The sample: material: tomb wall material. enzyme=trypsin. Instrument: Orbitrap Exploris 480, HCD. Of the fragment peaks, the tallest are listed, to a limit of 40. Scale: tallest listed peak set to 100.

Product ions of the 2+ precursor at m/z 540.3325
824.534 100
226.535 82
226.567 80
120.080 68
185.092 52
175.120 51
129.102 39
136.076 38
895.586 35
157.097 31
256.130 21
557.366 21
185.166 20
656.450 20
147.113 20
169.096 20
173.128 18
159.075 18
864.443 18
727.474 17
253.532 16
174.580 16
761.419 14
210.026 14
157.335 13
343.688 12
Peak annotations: 157.097 a2, 169.096 int(PA), 175.120 y1, 185.092 b2, 256.130 b3, 557.366 y5, 656.450 y6, 727.474 y7, 824.534 y8, 895.586 y9
First choice: SPAPAVVVALR, 99%
Modifications: none; Explained intensity: 43%; Backbone bonds with an ion: 6 of 10